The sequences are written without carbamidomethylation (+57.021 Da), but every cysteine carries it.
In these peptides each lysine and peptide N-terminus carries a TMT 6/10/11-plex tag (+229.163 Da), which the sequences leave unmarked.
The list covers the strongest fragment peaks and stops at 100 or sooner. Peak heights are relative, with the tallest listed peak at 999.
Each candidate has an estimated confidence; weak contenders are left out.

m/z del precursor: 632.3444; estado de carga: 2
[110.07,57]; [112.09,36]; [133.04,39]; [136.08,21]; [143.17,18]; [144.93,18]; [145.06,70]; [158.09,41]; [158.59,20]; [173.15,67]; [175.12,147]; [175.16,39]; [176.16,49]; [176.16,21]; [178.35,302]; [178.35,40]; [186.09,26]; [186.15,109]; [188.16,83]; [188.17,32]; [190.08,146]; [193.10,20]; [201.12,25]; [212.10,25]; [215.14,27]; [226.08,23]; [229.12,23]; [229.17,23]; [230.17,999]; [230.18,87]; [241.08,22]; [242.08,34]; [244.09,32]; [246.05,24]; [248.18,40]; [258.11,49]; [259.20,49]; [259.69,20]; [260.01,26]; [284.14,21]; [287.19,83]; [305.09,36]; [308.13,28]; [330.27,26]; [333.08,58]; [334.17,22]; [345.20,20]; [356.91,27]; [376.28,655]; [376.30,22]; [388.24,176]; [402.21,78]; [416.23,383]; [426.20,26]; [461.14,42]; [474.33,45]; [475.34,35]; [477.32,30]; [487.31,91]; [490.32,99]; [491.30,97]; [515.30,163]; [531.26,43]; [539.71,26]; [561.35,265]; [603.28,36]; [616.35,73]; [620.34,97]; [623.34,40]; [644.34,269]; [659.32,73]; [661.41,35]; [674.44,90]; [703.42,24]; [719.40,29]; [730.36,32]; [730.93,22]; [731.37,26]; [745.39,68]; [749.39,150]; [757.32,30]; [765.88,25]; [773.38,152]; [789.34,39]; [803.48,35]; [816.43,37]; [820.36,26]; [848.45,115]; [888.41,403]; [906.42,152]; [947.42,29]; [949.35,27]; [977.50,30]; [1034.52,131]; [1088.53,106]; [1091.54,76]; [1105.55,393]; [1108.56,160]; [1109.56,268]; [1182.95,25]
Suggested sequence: GEVEEDK
Chance of being right: 99%
Next best: nothing close
Mods: only the fixed ones
Chemical formula: C48[13C]8H92N10[15N]2O20
Monoisotopic mass: 1262.6760 Da
Precursor mass error: -1.4 ppm
Intensity explained: 47%
Bond coverage: 6 of 6
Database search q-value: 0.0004
Source protein: Golgin subfamily B member 1 (GOLGB1, Q14789)
Protein positions: 1035-1041
Organism: Homo sapiens
Measured neutral mass: 1262.674 Da
Residues the ladder does not order: none
Matched peaks:
mz,ion
376.28,y(1) +K
491.30,y(2) +D
620.34,y(3) +E
749.39,y(4) +E
848.45,y(5) +V
977.50,y(6) +E
287.19,b(1) +G
416.23,b(2) +E
515.30,b(3) +V
644.34,b(4) +E
773.38,b(5) +E
888.41,b(6) +D
731.37,y(4)-H2O
259.20,a(1)
388.24,a(2)
487.31,a(3)
616.35,a(4)
745.39,a(5)
623.34,parent-H2O^2
230.17,whole tag

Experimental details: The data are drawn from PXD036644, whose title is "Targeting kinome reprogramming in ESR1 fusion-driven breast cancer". Species in the dataset: Homo sapiens and Mus musculus. Protease used: trypsin. Fragmentation: HCD; instrument: LTQ Orbitrap.